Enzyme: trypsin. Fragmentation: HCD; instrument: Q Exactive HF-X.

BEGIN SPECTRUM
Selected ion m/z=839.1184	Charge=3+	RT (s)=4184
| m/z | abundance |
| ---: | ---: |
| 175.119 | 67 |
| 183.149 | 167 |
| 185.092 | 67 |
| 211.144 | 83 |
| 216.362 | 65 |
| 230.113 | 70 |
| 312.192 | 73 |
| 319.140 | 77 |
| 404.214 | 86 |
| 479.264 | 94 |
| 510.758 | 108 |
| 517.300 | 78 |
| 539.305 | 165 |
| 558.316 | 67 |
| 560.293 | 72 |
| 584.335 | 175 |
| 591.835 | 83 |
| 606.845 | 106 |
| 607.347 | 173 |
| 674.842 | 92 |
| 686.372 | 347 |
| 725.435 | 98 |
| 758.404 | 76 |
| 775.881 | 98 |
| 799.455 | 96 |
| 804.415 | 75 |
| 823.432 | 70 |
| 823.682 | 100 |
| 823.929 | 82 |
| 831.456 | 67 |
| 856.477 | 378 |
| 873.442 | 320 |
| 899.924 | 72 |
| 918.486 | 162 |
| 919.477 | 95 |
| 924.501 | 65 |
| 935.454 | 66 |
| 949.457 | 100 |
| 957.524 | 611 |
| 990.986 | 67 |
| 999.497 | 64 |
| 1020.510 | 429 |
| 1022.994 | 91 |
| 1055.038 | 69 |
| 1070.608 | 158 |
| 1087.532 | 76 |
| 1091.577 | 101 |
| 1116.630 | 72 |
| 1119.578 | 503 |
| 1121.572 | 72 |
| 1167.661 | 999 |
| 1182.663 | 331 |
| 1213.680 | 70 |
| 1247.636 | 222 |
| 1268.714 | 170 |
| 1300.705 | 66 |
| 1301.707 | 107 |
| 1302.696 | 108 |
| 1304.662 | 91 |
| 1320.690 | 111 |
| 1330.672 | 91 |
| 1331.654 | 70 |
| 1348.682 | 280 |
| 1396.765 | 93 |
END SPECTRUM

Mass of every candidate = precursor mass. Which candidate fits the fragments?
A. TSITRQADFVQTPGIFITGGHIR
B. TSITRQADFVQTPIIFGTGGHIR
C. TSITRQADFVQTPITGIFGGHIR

Best fit: C
b and y ions matched in the spectrum: 16 for A, 18 for B and 20 for C.

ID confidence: firm
Interpreted peaks: 1167.66 (y11), 957.52 (y9), 1119.58 (b10), 1020.51 (b9), 856.48 (y8), 686.37 (y6), 873.44 (b8), 1348.68 (b12), 1247.64 (b11), 584.34 (y11^2), 1268.71 (y12), 183.15 (int PI-CO), 539.31 (y5), 1070.61 (y10), 1320.69 (a12), 510.76 (b9^2), 1091.58 (a10), 799.46 (y7), 479.26 (y9^2), 1396.77 (y13), 674.84 (b12^2), 1330.67 (b12-H2O), 211.14 (int PI), 312.19 (int TPI), 560.29 (b10^2), 1331.65 (b12-NH3), 230.11 (int QT), 175.12 (y1)